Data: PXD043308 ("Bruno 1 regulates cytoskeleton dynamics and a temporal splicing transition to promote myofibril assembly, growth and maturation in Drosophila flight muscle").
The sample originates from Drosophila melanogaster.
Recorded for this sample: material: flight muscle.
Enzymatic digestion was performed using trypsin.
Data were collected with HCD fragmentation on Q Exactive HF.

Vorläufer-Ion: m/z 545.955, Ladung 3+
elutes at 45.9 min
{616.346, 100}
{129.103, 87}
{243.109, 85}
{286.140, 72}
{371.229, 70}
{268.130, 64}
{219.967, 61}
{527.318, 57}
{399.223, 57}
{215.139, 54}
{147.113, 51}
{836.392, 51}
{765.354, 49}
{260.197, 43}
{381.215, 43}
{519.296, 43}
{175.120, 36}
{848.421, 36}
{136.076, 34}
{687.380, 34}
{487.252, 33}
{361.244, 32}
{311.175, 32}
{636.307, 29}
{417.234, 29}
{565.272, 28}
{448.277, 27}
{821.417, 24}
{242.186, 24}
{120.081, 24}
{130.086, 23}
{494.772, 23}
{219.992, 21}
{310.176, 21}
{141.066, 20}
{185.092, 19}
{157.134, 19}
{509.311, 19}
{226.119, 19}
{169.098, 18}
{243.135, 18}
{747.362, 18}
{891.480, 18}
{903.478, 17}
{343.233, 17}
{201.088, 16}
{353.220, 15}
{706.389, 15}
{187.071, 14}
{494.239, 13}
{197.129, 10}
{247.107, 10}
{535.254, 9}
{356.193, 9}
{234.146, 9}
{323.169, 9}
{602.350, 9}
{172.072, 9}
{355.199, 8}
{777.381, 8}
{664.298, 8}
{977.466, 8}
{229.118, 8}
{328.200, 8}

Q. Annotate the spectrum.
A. 147.113 y1 +K, 519.296 y4 +PQF, 616.346 y5 +P, 687.380 y6 +A, 494.239 b4, 565.272 b5 +A, 636.307 b6 +A, 765.354 b7 +E, 836.392 b8 +A, 129.103 y1-H2O, 130.086 y1-NH3, 323.169 internal PPQ, 353.220 internal AIAP, 120.081 imm. F

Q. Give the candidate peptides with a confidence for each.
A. HVQEAAEAIAPPQFK
Match confidence: 0.99
Close rivals: none found

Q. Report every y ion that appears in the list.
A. y1, y4, y5 and y6.

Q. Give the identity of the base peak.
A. m/z 616.346 corresponds to y5, i.e. the last 5 residues (PPQFK), charge 1+.

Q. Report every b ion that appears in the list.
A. b4, b5, b6, b7 and b8.